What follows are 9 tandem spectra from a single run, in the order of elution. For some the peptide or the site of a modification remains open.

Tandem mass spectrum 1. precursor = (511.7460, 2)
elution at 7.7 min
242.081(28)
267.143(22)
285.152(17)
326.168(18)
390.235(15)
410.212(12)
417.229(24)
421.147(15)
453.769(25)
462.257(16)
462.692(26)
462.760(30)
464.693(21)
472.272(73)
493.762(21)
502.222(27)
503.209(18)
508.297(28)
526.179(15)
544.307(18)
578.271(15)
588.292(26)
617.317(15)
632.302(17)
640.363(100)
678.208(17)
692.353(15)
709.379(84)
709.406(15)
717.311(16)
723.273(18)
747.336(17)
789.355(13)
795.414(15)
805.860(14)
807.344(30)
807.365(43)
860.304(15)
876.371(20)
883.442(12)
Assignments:
  472.272 y4
  640.363 y6 +PA
  807.365 y7 +S[Phospho]
  747.336 b7
  876.371 b8 +E
  709.379 y7-H3PO4
  789.355 y7-H2O
  285.152 b3-H3PO4
  462.760 precursor-H3PO4++
  326.168 int PVE
Candidate peptides: {"SKS[Phospho]PAPVEK": "98%"}
Matched intensity: 42%
Protein match: Zinc finger protein 608 (ZNF608, Q9ULD9)
Observed mass: 1021.477 Da

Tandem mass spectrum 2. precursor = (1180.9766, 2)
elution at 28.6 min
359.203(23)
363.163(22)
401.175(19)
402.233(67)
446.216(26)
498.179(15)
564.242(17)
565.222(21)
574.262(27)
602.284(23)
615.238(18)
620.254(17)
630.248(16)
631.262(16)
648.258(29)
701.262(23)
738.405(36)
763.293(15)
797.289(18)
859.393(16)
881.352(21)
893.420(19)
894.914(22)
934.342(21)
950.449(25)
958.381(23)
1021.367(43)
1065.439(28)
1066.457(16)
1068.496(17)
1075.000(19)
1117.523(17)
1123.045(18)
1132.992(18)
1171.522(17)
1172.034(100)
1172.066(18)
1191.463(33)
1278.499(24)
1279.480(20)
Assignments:
  359.203 y3 +PSR
  934.342 y8
  1021.367 y9 +S
  1191.463 y11 +GI
  1278.499 y12 +S
  564.242 b5
  881.352 b8 +TDT
  602.284 y6-H3PO4
  648.258 b6-NH3
  763.293 b7-NH3
  1065.439 b10-H2O
  363.163 int QSF
Candidate peptides: {"SQSFNTDTTTSGISSM[Oxidation]SSS[Phospho]PSR": "60%", "SQSFNTDTTTSGISSM[Oxidation]S[Phospho]SSPSR": "15%", "SQSFNTDTTTSGISSM[Oxidation]SS[Phospho]SPSR": "10%", "other": "15%"}
Protein match: Rapamycin-insensitive companion of mTOR (RICTOR, Q6R327)
Observed mass: 2359.939 Da

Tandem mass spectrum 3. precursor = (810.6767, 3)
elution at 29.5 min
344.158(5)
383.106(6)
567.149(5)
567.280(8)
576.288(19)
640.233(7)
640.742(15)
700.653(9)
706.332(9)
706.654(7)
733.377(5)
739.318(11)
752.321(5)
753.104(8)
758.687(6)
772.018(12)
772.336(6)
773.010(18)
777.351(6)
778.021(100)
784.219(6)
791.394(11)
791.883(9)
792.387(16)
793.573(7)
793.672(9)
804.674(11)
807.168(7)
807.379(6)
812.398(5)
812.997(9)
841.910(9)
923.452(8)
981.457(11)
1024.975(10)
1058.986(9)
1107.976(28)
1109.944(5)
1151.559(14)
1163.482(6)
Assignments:
  733.377 y6
  1151.559 y10
  576.288 y10++
  791.394 y14++
  841.910 y15++ +T
  923.452 y16++ +Y
  1107.976 y19++ +S[Phospho]SD
  640.233 b11++
  567.280 y10-H2O++
  1058.986 y19-H3PO4++
  1163.482 y20-NH3++
  567.149 b5-H2O
  778.021 precursor-H3PO4+++
  804.674 precursor-H2O+++
Candidate peptides: {"SQS[Phospho]SDYTGHVHPGTYTNTLER": "50%", "SQSS[Phospho]DYTGHVHPGTYTNTLER": "35%", "other": "15%"}
Protein match: SMC5-SMC6 complex localization factor protein 2 (SLF2, Q8IX21)
Observed mass: 2429.008 Da

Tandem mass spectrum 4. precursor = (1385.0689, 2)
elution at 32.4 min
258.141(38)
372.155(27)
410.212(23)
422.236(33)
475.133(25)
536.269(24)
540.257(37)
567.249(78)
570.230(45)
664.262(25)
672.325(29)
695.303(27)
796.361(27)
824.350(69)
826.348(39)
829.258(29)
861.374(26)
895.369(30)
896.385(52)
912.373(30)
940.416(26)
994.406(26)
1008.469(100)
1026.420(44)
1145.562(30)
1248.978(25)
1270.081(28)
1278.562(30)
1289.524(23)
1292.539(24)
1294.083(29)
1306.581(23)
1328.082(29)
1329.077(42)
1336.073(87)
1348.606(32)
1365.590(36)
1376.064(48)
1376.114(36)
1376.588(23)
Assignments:
  422.236 y3 +FQK
  536.269 y4 +N
  1026.420 y8
  1365.590 y11 +PEL
  567.249 b5
  695.303 b6 +Q
  824.350 b7 +E
  895.369 b8 +A
  1008.469 b9 +I
  1289.524 b11 +NS[Phospho]
  258.141 y2-NH3
  1336.073 precursor-H3PO4++
  1376.064 precursor-H2O++
Candidate peptides: {"NSVHEQEAINS[Phospho]DPELSNC[Carbamidomethyl]ENFQK": "90%"}
Matched intensity: 44%
Protein match: Spindle and kinetochore-associated protein 3 (SKA3, Q8IX90)
Observed mass: 2768.123 Da

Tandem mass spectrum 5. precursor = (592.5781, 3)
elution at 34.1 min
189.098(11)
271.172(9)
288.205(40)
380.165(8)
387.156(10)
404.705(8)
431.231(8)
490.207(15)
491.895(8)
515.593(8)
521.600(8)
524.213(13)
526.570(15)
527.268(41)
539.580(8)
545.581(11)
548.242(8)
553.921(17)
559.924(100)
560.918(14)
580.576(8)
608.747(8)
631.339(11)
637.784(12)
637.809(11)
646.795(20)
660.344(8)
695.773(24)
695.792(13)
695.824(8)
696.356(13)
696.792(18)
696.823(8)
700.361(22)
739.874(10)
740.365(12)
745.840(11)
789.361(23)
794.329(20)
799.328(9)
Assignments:
  288.205 y2 +IR
  631.339 y5 +LDD
  794.329 y12++
  271.172 y2-NH3
  700.361 y6-H3PO4
  387.156 b4-H2O
  524.213 b9-H3PO4++
  695.792 b12-H3PO4++
  559.924 precursor-H3PO4+++
Candidate peptides: {"TSTDRHS[Phospho]LS[Phospho]LDDIR": "60%", "TST[Phospho]DRHSLS[Phospho]LDDIR": "20%", "TS[Phospho]TDRHSLS[Phospho]LDDIR": "5%", "other": "15%"}
Protein match: FERM domain-containing protein 6 (FRMD6, Q96NE9)
Observed mass: 1774.712 Da

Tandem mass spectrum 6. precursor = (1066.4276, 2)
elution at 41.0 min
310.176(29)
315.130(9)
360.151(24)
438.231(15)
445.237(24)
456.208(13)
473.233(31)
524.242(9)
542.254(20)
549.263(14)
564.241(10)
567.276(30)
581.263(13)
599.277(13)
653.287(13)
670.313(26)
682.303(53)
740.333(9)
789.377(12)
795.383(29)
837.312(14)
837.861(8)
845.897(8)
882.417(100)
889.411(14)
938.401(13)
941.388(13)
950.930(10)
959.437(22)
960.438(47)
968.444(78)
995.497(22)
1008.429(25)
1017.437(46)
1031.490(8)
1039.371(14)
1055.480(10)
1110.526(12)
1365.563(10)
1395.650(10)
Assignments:
  310.176 y2 +YK
  438.231 y3 +Q
  567.276 y4 +E
  682.303 y5 +D
  795.383 y6 +L
  882.417 y7 +S
  995.497 y8 +I
  1110.526 y9 +D
  360.151 b4
  473.233 b5 +I
  549.263 y4-H2O
  837.861 y15-H3PO4++
  938.401 y17-H3PO4++
  456.208 b5-NH3
  542.254 b6-H3PO4
  599.277 b7-H3PO4
  670.313 b8-H3PO4
  837.312 b9-H2O
  1039.371 b11-H3PO4
  445.237 a5
  1017.437 precursor-H3PO4++
Candidate peptides: {"TGSNIS[Phospho]GASS[Phospho]DISLDEQYK": "60%", "TGSNIS[Phospho]GAS[Phospho]SDISLDEQYK": "30%", "TGSNISGAS[Phospho]S[Phospho]DISLDEQYK": "5%"}
Protein match: Oxysterol-binding protein 1 (OSBP, P22059)
Observed mass: 2130.841 Da

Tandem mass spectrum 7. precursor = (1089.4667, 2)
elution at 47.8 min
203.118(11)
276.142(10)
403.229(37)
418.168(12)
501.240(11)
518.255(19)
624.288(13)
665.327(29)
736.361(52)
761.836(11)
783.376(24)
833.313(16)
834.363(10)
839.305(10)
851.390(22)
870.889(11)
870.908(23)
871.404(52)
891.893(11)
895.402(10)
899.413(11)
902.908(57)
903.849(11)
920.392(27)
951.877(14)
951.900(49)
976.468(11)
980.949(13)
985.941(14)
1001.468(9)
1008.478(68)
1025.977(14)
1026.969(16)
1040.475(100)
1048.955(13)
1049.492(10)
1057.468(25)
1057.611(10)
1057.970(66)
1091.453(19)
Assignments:
  403.229 y3 +LDR
  518.255 y4 +D
  665.327 y5 +F
  736.361 y6 +A
  851.390 y7 +D
  951.900 y17++
  276.142 b2 +M[Oxidation]K
  834.363 y7-NH3
  902.908 y17-H3PO4++
  783.376 b8-H3PO4
  1040.475 precursor-H3PO4++
  1057.468 precursor-CH4SO++
Candidate peptides: {"M[Oxidation]KPAGS[Phospho]VNDM[Oxidation]ALDAFDLDR": "90%"}
Matched intensity: 46%
Protein match: Ena/VASP-like protein (EVL, Q9UI08)
Observed mass: 2176.919 Da

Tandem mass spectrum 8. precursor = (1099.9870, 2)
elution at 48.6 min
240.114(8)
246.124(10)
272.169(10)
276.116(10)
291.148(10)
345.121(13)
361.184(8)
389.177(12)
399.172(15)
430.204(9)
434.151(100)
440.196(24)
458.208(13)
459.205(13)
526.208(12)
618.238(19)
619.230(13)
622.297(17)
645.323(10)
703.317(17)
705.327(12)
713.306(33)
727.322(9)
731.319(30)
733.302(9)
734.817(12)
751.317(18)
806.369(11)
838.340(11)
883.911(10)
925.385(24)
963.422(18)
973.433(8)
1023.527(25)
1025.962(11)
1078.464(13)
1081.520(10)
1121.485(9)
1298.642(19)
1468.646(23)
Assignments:
  272.169 y2 +PR
  526.208 y4 +SS[Phospho]
  751.317 y6 +PQ
  838.340 y7 +S
  925.385 y8 +S
  1121.485 y10 +PV
  1468.646 y13 +PYS
  734.817 y13++
  963.422 y17++
  434.151 b3 +C[Carbamidomethyl]IC[Carbamidomethyl]
  618.238 b5 +PS
  731.319 b6 +L
  1078.464 b9 +PYS
  733.302 y6-H2O
  1023.527 y10-H3PO4
  713.306 b6-H2O
  973.433 b8-H2O
  246.124 a2
  345.121 int C[Carbamidomethyl]PS
  458.208 int IC[Carbamidomethyl]PS
  645.323 int PSLPYS
Candidate peptides: {"C[Carbamidomethyl]IC[Carbamidomethyl]PSLPYSPVSSPQSS[Phospho]PR": "85%", "C[Carbamidomethyl]IC[Carbamidomethyl]PSLPYSPVSSPQS[Phospho]SPR": "10%"}
Matched intensity: 64%
Protein match: Calcium/calmodulin-dependent protein kinase kinase 2 (CAMKK2, Q96RR4)
Observed mass: 2197.959 Da

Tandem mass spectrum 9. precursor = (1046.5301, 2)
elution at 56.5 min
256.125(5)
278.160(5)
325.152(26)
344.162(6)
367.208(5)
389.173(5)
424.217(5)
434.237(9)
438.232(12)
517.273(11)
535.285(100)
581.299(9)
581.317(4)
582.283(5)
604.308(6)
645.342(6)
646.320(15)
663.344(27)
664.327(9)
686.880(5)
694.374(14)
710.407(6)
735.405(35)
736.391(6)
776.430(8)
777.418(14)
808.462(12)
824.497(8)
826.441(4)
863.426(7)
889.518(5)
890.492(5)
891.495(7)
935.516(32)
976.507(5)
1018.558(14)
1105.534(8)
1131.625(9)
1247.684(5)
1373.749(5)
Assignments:
  438.232 y4
  535.285 y5 +P
  663.344 y6 +Q
  776.430 y7 +L
  889.518 y8 +L
  1018.558 y9 +E
  1131.625 y10 +L
  686.880 y13++ +PGS
  735.405 y14++ +P
  256.125 b3 +[Acetyl]-AAA
  517.273 y5-H2O
  645.342 y6-H2O
  646.320 y6-NH3
  777.418 y15-NH3++
  826.441 y16-H2O++
  325.152 b4-H3PO4
  424.217 b5-H3PO4
  863.426 b10-H3PO4
  976.507 b11-H3PO4
  1105.534 b12-H3PO4
Candidate peptides: {"[Acetyl]-AAAS[Phospho]VTPPGSLELLQPGFSK": "60%", "[Acetyl]-AAASVT[Phospho]PPGSLELLQPGFSK": "35%"}
Protein match: TNF receptor-associated factor 2 (TRAF2, Q12933)
Observed mass: 2091.046 Da

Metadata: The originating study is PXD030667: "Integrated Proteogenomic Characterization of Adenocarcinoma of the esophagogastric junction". The biological source of the sample is Homo sapiens. Digest: trypsin. For these measurements the instrument was autoflex.